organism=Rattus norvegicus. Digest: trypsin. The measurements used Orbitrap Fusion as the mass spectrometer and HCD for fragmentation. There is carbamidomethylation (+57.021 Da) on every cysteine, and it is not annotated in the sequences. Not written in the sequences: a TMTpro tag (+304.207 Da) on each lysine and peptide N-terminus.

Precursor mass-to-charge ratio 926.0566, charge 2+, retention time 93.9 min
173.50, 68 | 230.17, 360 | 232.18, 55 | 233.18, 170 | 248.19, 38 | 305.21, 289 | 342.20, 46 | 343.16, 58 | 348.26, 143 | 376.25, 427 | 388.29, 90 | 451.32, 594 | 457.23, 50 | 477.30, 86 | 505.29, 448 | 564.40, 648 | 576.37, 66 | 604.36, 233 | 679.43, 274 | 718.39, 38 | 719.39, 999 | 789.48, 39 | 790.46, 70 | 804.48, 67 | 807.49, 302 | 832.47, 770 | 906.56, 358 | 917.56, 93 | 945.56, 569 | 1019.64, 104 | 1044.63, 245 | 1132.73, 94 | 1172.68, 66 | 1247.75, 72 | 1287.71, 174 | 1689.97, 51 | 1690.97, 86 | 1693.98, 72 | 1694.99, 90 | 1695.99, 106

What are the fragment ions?
y1 +K = 451.32, y2 +L = 564.40, y3 +D = 679.43, y4 +Q = 807.49, y5 +V = 906.56, y6 +I = 1019.64, y7 +L = 1132.73, y8 +D = 1247.75, b1 +A = 376.25, b2 +E = 505.29, b3 +V = 604.36, b4 +D = 719.39, b5 +L = 832.47, b6 +I = 945.56, b7 +V = 1044.63, b8 +Q = 1172.68, b9 +D = 1287.71, y4-H2O = 789.48, y4-NH3 = 790.46, a1 = 348.26, a2 = 477.30, a3 = 576.37, a5 = 804.48, a6 = 917.56, int(DLI) = 342.20, int(VQD) = 343.16, int(EVDL) = 457.23, cleaved tag = 305.21

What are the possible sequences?
AEVDLIVQDLK
Est. probability: 99%

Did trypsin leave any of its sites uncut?
Zero missed sites.

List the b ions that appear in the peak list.
b1, b2, b3, b4, b5, b6, b7, b8 and b9.

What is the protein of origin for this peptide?
Selenocysteine lyase (Scly, Q68FT9), residues 412 to 422.